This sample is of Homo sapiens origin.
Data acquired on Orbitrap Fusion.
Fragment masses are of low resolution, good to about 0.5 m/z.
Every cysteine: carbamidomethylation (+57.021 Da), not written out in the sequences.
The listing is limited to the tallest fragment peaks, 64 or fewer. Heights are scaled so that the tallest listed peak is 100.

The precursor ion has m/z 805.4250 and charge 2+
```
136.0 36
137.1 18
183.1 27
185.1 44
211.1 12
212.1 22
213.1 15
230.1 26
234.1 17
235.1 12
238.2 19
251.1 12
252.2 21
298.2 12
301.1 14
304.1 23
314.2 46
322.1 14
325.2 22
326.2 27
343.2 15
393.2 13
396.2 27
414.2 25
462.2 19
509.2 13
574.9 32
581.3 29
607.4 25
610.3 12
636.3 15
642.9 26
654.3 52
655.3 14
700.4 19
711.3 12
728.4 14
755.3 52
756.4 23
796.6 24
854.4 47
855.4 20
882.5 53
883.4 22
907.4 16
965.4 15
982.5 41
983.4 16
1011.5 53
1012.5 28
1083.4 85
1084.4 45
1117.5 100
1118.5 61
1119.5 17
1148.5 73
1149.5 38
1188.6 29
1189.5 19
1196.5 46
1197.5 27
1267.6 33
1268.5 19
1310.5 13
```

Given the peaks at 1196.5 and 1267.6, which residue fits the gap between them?
The match is alanine (A): gap 71.1, residue mass 71.0.

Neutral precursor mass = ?
1608.835 Da, where the mass equals 2 times (m/z − 1.00728).

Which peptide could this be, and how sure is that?
GATLALTQVTPQDER[Label:13C(6)15N(4)]
Assignment confidence: 99%
Other candidates: n/a

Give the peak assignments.
y1 = 185.1, y2 = 314.2, y5 = 654.3, y6 = 755.3, y7 = 854.4, y8 = 982.5, y9 = 1083.4, y10 = 1196.5, y11 = 1267.6, b3 = 230.1, b4 = 343.2, b5 = 414.2, b8 = 756.4, y5-H2O = 636.3, y8-NH3 = 965.4, b3-H2O = 212.1, b4-H2O = 325.2, b5-H2O = 396.2, b6-H2O = 509.2, b7-H2O = 610.3, a8 = 728.4, precursor-H2O²⁺ = 796.6, y5 iso1 = 655.3, y7 iso1 = 855.4, y8 iso1 = 983.4, y9 iso1 = 1084.4, y10 iso1 = 1197.5, y11 iso1 = 1268.5